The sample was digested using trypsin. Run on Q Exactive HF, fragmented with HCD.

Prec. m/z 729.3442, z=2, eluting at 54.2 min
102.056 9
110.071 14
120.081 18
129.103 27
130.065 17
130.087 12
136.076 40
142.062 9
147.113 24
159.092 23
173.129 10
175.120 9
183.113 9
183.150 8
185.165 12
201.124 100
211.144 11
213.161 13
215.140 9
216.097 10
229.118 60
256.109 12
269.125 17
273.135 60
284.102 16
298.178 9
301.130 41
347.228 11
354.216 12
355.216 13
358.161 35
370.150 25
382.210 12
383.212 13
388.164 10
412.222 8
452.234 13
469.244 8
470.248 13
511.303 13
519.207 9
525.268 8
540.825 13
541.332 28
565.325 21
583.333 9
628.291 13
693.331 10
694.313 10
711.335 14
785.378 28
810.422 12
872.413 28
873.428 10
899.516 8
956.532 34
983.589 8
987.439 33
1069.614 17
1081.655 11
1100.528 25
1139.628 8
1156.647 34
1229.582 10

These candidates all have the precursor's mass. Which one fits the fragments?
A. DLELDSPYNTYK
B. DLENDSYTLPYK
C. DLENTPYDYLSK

DLELDSPYNTYK (A). The counts of b and y ions that match are 9 for A, 5 for B and 6 for C.

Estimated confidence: 99%
Peak annotations: imm. E (102.06); y1-H2O (129.10); y1-NH3 (130.09); imm. Y (136.08); y1 (147.11); a2 (201.12); b2 (229.12); b3 (358.16); y4 (525.27); y6 (785.38); y7 (872.41); y8 (987.44); y9 (1100.53); y10 (1229.58)
Looks chimeric with: NWSLGFQINHIK, 2+, precursor 728.89. Ions: b2 (301.13); b3 (388.16); y4 (511.30); y7 (899.52); y8 (956.53); y9 (1069.61); y10 (1156.65)